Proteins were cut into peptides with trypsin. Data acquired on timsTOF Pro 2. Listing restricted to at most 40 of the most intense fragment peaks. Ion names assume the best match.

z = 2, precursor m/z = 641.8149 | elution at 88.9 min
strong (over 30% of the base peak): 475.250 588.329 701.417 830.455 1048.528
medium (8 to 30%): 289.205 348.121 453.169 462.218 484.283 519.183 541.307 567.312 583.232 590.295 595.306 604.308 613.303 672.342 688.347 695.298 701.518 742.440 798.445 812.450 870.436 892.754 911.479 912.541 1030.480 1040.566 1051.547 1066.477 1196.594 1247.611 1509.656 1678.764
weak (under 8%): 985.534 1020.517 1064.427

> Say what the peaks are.
mz,ion
475.250,y5
588.329,y6 +I
701.417,y7 +L
830.455,y8 +E
1048.528,y9 +W(diox)
453.169,b3 +SFW(diox)
695.298,b5 +EL
812.450,y8-H2O

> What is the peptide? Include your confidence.
SFW(diox)ELIGEAAK
Probability correct: 0.90

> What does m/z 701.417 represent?
The ion y7 gives the peak at m/z 701.417; it corresponds to the last 7 residues (LIGEAAK), charge 1+.

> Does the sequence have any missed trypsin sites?
No site was missed.

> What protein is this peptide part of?
Protein S100-A14 (S100A14, Q9HCY8), residues 83 to 93.